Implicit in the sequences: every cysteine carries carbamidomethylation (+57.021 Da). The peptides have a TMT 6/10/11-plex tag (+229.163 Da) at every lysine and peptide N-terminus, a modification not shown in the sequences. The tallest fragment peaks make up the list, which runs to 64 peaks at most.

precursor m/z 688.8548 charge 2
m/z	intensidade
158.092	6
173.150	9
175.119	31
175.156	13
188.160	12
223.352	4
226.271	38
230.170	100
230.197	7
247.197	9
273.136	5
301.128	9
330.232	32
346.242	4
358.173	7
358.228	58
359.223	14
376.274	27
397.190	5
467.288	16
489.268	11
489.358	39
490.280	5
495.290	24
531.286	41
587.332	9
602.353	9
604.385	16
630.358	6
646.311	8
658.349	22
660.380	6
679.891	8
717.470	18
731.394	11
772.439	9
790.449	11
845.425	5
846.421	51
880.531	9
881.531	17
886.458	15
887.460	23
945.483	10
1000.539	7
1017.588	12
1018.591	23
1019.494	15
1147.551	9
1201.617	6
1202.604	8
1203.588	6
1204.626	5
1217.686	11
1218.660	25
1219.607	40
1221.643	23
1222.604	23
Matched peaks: 175.119 is y1, 531.286 is y4, 646.311 is y5, 358.228 is b1, 489.268 is b2, 602.353 is b3, 731.394 is b4, 846.421 is b5, 945.483 is b6, 158.092 is y1-NH3, 330.232 is a1, 230.170 is intact tag
Likeliest peptide: QMLEDVQER
Est. probability: 99%
Next best: none found
Modified residues: only the fixed ones | Calculated mass: 1375.6969 Da | Matched intensity: 37% | Bond coverage: 7 of 8 | Neutral mass: 1375.695 Da | Stretches of unproven order: Q7-E8

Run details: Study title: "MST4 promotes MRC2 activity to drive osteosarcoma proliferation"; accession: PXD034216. The sample was prepared from Homo sapiens. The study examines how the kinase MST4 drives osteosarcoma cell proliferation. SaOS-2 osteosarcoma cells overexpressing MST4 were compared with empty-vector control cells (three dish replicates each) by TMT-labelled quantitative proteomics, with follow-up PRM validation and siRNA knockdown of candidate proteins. Sample conditions: strain: SaOS-2; material: osteosarcoma cells; tmt mix: MST4 overexpression and empty vector control, three replicates each. Proteins were cut into peptides with trypsin. Recorded with HCD fragmentation (instrument: Orbitrap Fusion).